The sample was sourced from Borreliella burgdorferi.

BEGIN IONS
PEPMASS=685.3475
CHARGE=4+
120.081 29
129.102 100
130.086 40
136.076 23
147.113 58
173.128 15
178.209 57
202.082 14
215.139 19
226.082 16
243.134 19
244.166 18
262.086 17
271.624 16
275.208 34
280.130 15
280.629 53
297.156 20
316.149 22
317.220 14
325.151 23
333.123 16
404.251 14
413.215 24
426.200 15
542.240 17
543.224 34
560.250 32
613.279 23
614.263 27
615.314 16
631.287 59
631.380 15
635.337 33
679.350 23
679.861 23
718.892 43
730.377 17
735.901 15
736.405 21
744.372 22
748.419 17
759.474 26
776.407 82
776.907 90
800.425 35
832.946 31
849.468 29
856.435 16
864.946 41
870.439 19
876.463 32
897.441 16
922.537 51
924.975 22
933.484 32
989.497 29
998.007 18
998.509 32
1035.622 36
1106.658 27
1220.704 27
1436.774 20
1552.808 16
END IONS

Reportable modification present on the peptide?
Yes, list oxidation on M5.

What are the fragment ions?
147.113 is y1 +K; 275.208 is y2 +K; 631.380 is y5 +ENI; 759.474 is y6 +K; 922.537 is y7 +Y; 1035.622 is y8 +L; 1106.658 is y9 +A; 1220.704 is y10 +N; 1436.774 is y12 +SE; 718.892 is y12++; 776.407 is y13++ +D; 832.946 is y14++ +L; 876.463 is y15++ +S; 933.484 is y16++ +N; 998.007 is y17++ +E; 413.215 is b4; 560.250 is b5 +M[Oxidation]; 631.287 is b6 +A; 744.372 is b7 +L; 129.102 is y1-H2O; 130.086 is y1-NH3; 924.975 is y16-NH3++; 989.497 is y17-NH3++; 542.240 is b5-H2O; 543.224 is b5-NH3; 613.279 is b6-H2O; 614.263 is b6-NH3; 202.082 is internal NS; 215.139 is internal LE-CO; 243.134 is internal LE; 262.086 is internal NM[Oxidation]; 316.149 is internal SLD; 333.123 is internal NM[Oxidation]A; 136.076 is immonium Y; 776.907 is y13++ iso1; 998.509 is y17++ iso1

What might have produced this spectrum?
QAVNM[Oxidation]ALENSLDSENALYKENIKK, secure

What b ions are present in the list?
b4, b5, b6 and b7.

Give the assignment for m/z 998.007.
m/z 998.007 is identified as y17++, representing the last 17 residues (ENSLDSENALYKENIKK), charge 2+.

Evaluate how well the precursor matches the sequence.
Calculated m/z: 685.3471; error: +0.6 ppm.

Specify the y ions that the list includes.
y1, y2, y5, y6, y7, y8, y9, y10, y12, y13, y14, y15, y16 and y17.